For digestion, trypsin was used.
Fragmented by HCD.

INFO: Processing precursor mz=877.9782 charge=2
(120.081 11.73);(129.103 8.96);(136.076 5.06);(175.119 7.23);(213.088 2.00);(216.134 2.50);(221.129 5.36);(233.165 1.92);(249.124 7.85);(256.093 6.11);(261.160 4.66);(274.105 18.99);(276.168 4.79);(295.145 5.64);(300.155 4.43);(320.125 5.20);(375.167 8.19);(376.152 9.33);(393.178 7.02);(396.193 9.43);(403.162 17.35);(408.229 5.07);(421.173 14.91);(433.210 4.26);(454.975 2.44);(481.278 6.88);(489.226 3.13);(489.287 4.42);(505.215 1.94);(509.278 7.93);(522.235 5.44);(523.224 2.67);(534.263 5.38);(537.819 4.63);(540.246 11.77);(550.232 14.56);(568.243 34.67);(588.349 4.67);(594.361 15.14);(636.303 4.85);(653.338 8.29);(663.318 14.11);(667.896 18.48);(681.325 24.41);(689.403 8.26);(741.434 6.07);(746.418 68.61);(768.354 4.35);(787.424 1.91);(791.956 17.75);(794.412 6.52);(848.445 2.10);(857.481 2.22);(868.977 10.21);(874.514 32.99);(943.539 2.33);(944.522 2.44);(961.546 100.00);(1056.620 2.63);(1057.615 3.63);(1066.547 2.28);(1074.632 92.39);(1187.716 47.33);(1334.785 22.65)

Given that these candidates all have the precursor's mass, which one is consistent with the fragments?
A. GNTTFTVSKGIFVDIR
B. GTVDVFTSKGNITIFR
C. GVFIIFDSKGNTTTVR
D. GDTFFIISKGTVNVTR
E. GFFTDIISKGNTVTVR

D, namely GDTFFIISKGTVNVTR. Matched b and y ions stand at 1 for A, 1 for B, 1 for C, 21 for D and 14 for E.

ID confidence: 99%
Peak assignments:
* 961.546 = y9
* 1074.632 = y10
* 746.418 = y7
* 1187.716 = y11
* 568.243 = b5
* 874.514 = y8
* 681.325 = b6
* 1334.785 = y12
* 274.105 = b3
* 667.896 = y12^2
* 791.956 = y14^2
* 403.162 = b4-H2O
* 594.361 = y11^2
* 421.173 = b4
* 550.232 = b5-H2O
* 663.318 = b6-H2O
* 540.246 = a5
* 120.081 = imm. F
* 868.977 = precursor-H2O^2
* 396.193 = internal TFF
* 689.403 = y6
* 509.278 = internal TFFI
* 249.124 = internal TF
* 175.119 = y1
* 393.178 = a4
* 481.278 = y9^2
* 794.412 = b7
* 256.093 = b3-H2O
* 741.434 = y13^2
* 295.145 = internal FF
* 221.129 = internal TF-CO
* 408.229 = internal FFI
* 276.168 = y2
* 588.349 = y5
* 261.160 = internal FI
* 537.819 = y10^2
* 1056.620 = y10-H2O
* 216.134 = internal SK
* 944.522 = y9-NH3
* 943.539 = y9-H2O
* 857.481 = y8-NH3
* 233.165 = internal FI-CO